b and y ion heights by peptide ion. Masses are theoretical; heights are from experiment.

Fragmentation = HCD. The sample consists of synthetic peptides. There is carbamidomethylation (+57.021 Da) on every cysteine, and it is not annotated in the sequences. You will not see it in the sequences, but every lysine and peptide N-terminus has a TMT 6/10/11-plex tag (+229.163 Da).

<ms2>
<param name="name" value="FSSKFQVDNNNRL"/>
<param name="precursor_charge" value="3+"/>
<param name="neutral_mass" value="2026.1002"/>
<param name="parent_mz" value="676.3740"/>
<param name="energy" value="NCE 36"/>
<Mz>132.102 288.203 377.239 402.246 454.784 464.271 516.289 528.318 551.303 592.347 630.332 641.882 699.395 738.910 745.359 756.417 782.426 813.438 825.942 844.427 870.459 972.486 1119.554</Mz>
<I>0.030 0.060 0.250 0.050 0.310 0.100 0.050 0.290 0.050 0.660 1.000 0.260 0.910 0.030 0.140 0.150 0.060 0.120 0.160 0.110 0.140 0.060 0.070</I>
<label>"y1" "y2" "b1" "y3" "b4²⁺" "b2" "y4" "b5²⁺" "b3" "b6²⁺" "y5" "b7²⁺" "b8²⁺" "y10²⁺" "y6" "b9²⁺" "y11²⁺" "b10²⁺" "y12²⁺" "y7" "b11²⁺" "y8" "y9"</label>
</ms2>

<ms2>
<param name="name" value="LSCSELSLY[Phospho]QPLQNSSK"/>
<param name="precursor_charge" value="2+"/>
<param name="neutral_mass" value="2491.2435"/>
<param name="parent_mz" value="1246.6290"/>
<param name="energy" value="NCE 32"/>
<Mz>343.254 376.276 430.286 463.308 550.340 590.317 664.383 677.349 792.441 806.392 905.525 919.476 1002.578 1006.508 1119.592 1130.637 1362.621 1373.666 1486.750 1490.680 1573.782 1686.867 1700.817</Mz>
<I>0.460 0.570 0.160 0.260 0.370 0.150 0.430 0.140 0.350 0.420 0.060 0.550 1.000 0.340 0.230 0.290 0.250 0.140 0.070 0.420 0.160 0.080 0.070</I>
<label>"b1" "y1" "b2" "y2" "y3" "b3" "y4" "b4" "y5" "b5" "y6" "b6" "y7" "b7" "b8" "y8" "b9" "y9" "y10" "b10" "y11" "y12" "b12"</label>
</ms2>

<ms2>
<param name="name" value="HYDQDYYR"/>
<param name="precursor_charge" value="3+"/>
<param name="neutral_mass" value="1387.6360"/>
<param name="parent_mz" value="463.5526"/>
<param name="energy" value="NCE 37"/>
<Mz>175.119 184.118 265.650 323.163 338.182 367.229 387.193 444.706 501.246 530.292 616.273 645.319 744.331 859.358 888.405</Mz>
<I>0.370 0.160 0.040 0.320 0.180 1.000 0.020 0.030 0.430 0.070 0.220 0.180 0.140 0.070 0.020</I>
<label>"y1" "b1²⁺" "b2²⁺" "b3²⁺" "y2" "b1" "b4²⁺" "b5²⁺" "y3" "b2" "y4" "b3" "y5" "y6" "b5"</label>
</ms2>

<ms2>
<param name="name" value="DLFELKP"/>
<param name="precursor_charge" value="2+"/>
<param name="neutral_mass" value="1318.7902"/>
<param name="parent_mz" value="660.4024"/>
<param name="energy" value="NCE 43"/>
<Mz>116.071 345.197 458.281 473.328 586.413 602.871 605.350 715.455 734.392 847.476 862.524 975.608</Mz>
<I>0.050 1.000 0.390 0.290 0.130 0.170 0.400 0.080 0.820 0.290 0.080 0.060</I>
<label>"y1" "b1" "b2" "y2" "y3" "b6²⁺" "b3" "y4" "b4" "b5" "y5" "y6"</label>
</ms2>

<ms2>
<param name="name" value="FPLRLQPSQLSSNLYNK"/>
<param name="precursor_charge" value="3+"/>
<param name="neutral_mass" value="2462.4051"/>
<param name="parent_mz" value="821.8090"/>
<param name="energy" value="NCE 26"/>
<Mz>372.242 376.276 377.239 428.784 474.291 490.319 492.813 541.340 584.856 587.375 648.885 653.382 705.427 743.477 748.943 766.466 792.459 849.480 856.561 880.509 906.022 984.619 987.554 995.568 1044.094 1044.576 1054.573 1167.657 1295.716 1296.763 1409.847 1479.800 1496.879 1583.911 1697.954</Mz>
<I>0.124 0.461 0.652 0.045 0.034 0.787 0.225 0.022 0.112 0.079 0.528 0.955 0.315 0.045 0.292 0.326 0.236 0.854 0.056 0.236 0.371 0.225 0.146 0.022 0.832 1.000 0.573 0.180 0.045 0.112 0.056 0.169 0.056 0.034 0.045</I>
<label>"b4²⁺" "y1" "b1" "b5²⁺" "b2" "y2" "b6²⁺" "b7²⁺" "b8²⁺" "b3" "b9²⁺" "y3" "b10²⁺" "b4" "b11²⁺" "y4" "b12²⁺" "b13²⁺" "b5" "y5" "b14²⁺" "b6" "b15²⁺" "y15²⁺" "y16²⁺" "b16²⁺" "y7" "y8" "y9" "b9" "b10" "y11" "b11" "b12" "b13"</label>
</ms2>

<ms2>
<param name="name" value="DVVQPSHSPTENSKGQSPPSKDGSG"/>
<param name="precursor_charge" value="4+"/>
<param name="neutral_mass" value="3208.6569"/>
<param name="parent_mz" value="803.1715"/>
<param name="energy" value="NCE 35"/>
<Mz>345.197 438.735 444.266 487.261 496.772 530.777 540.288 543.334 588.814 639.338 671.393 692.378 703.859 711.039 717.380 746.390 760.881 768.445 779.410 785.736 801.946 845.462 847.098 855.477 876.462 902.484 967.005 973.515 992.536 1017.529 1060.547 1066.055 1079.568 1109.571 1119.082 1178.101 1221.617 1245.627 1270.143</Mz>
<I>0.170 0.050 0.360 0.260 0.250 0.020 0.470 0.690 0.020 0.020 1.000 0.050 0.020 0.030 0.050 0.040 0.010 0.040 0.060 0.030 0.050 0.060 0.030 0.440 0.160 0.090 0.050 0.420 0.030 0.060 0.130 0.670 0.030 0.230 0.020 0.030 0.020 0.080 0.020</I>
<label>"b1" "y7²⁺" "b2" "y8²⁺" "b7²⁺" "y9²⁺" "b8²⁺" "b3" "b9²⁺" "b10²⁺" "b4" "y5" "b11²⁺" "y17³⁺" "b16³⁺" "b17³⁺" "b12²⁺" "b5" "y6" "y19³⁺" "y12²⁺" "y13²⁺" "y21³⁺" "b6" "y7" "y14²⁺" "y15²⁺" "y8" "b7" "y16²⁺" "y9" "y17²⁺" "b8" "y18²⁺" "b17²⁺" "y19²⁺" "y20²⁺" "y11" "y21²⁺"</label>
</ms2>

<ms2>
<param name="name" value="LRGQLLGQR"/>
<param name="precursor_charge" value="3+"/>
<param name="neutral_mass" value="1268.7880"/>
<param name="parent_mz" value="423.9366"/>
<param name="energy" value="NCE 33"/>
<Mz>175.119 237.145 250.181 278.692 303.178 342.721 343.254 360.199 399.263 455.805 464.278 473.283 484.316 548.345 586.367 714.426 771.447 797.519 967.625</Mz>
<I>0.750 0.070 0.230 0.080 0.060 0.190 0.090 1.000 0.380 0.580 0.060 0.920 0.670 0.650 0.370 0.040 0.140 0.060 0.050</I>
<label>"y1" "y4²⁺" "b2²⁺" "b3²⁺" "y2" "b4²⁺" "b1" "y3" "b5²⁺" "b6²⁺" "y8²⁺" "y4" "b7²⁺" "b8²⁺" "y5" "y6" "y7" "b5" "b7"</label>
</ms2>

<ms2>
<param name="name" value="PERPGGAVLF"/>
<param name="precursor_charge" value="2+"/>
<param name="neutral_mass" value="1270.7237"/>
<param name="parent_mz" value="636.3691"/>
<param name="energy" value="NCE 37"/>
<Mz>166.086 279.170 412.235 447.753 456.266 497.288 506.297 553.830 563.319 660.372 816.473 823.462 894.500 993.568 1106.652</Mz>
<I>0.562 0.325 0.162 0.575 0.162 1.000 0.137 0.612 0.363 0.162 0.312 0.125 0.413 0.500 0.100</I>
<label>"y1" "y2" "b6²⁺" "b7²⁺" "b2" "b8²⁺" "y5" "b9²⁺" "y6" "y7" "y8" "b6" "b7" "b8" "b9"</label>
</ms2>

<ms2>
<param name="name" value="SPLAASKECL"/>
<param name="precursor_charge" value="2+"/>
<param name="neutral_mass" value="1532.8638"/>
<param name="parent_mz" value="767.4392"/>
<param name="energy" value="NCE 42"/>
<Mz>292.133 317.202 414.255 527.339 557.355 598.376 621.877 669.413 701.892 756.445 778.433 865.465 936.502 1007.539 1120.623 1217.676</Mz>
<I>0.040 1.000 0.050 0.270 0.050 0.310 0.070 0.170 0.020 0.060 0.110 0.190 0.150 0.170 0.050 0.210</I>
<label>"y2" "b1" "b2" "b3" "b7²⁺" "b4" "b8²⁺" "b5" "b9²⁺" "b6" "y4" "y5" "y6" "y7" "y8" "y9"</label>
</ms2>

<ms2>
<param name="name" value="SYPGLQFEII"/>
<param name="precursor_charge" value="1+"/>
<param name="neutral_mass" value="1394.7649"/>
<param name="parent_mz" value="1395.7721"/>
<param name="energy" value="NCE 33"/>
<Mz>317.202 480.266 577.318 634.340 649.356 747.424 875.482 916.514 1022.551 1079.577 1151.593 1264.677</Mz>
<I>0.380 1.000 0.070 0.310 0.020 0.510 0.670 0.250 0.250 0.080 0.680 0.270</I>
<label>"b1" "b2" "b3" "b4" "y5" "b5" "b6" "y8" "b7" "y9" "b8" "b9"</label>
</ms2>